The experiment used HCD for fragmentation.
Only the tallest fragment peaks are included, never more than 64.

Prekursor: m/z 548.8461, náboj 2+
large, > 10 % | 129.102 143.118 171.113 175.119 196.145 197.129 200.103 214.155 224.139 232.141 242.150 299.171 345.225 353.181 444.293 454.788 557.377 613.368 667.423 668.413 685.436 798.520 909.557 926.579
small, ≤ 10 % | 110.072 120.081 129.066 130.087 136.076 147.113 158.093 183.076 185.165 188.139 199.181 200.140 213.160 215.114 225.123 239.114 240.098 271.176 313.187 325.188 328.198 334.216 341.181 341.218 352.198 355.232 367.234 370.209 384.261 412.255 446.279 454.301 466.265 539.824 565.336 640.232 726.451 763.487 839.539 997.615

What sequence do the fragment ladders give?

Precursor: m/z 548.8461; charge: 2+; neutral mass: 1095.678 Da.

y ladder, starting at 19.018 for water plus a proton, read from the C-terminus:
y1 175.119: +156.101 = R
y2 232.141: +57.022 = G
y3 345.225: +113.084 = L/I
y4 444.293: +99.068 = V
y5 557.377: +113.084 = L/I
y6 685.436: +128.059 = Q
y7 798.520: +113.084 = L/I
y8 926.579: +128.059 = Q
y9 997.615: +71.036 = A
Taking the last y ion from MH+ leaves 99.07 = V

b series, reading in from the N-terminus, initial value a proton (1.007):
b2 171.113: +170.106 = perhaps A + V, or G + L/I (order unknown)
b3 299.171: +128.058 = Q
b4 412.255: +113.084 = L/I

Result: VAQLQLVLGR, 1095.676 Da (calculated). The ladders do not distinguish L from I.

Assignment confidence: 99%
Ions assigned:
143.118  a2
158.093  y1-NH3
171.113  b2
175.119  y1
185.165  int(LV-CO)
200.103  int(AQ)
213.160  int(LV)
214.155  int(QL-CO)
215.114  y2-NH3
232.141  y2
242.150  int(QL)
271.176  a3
299.171  b3
313.187  int(AQL)
328.198  y3-NH3
341.218  int(QLV)
345.225  y3
355.232  int(LQL)
370.209  int(QLQ)
384.261  a4
412.255  b4
444.293  y4
454.301  int(LQLV)
557.377  y5
668.413  y6-NH3
685.436  y6
798.520  y7
909.557  y8-NH3
926.579  y8
997.615  y9